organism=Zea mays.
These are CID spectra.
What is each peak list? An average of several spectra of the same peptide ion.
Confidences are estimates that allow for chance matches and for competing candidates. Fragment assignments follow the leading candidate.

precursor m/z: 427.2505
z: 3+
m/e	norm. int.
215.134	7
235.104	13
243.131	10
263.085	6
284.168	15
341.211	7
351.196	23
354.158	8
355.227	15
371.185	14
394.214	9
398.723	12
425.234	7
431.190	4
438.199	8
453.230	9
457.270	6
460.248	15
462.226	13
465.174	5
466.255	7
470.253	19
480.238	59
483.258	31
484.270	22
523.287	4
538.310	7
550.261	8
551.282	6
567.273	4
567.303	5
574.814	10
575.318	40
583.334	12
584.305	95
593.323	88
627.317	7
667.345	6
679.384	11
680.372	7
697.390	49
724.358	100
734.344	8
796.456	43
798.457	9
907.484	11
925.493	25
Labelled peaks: 584.305 (y5) | 697.390 (y6) | 796.456 (y7) | 575.318 (y10-17^2) | 483.258 (y4) | 925.493 (y8) | 484.270 (b4) | 470.253 (internal-QLEV) | 284.168 (y2) | 355.227 (b3) | 371.185 (internal-QLE) | 583.334 (b5) | 398.723 (y7^2) | 907.484 (y8-18) | 679.384 (b6-17) | 574.814 (y10-18^2) | 243.131 (internal-LE) | 394.214 (y3-18) | 438.199 (internal-TAQH) | 466.255 (b4-18) | 215.134 (internal-LT) | 680.372 (y6-17) | 567.303 (b10^2) | 567.273 (y5-17)
Top candidate: LQLEVLTAQHK
Estimated probability: 0.99
Next best: nothing close
Molecular formula: C57H98N16O17; Calculated monoisotopic mass: 1278.7296 Da; Intensity explained: 53%; Backbone bonds with an ion: 7 of 10; Order not fixed by the main ion series: L1-L3, A8-Q9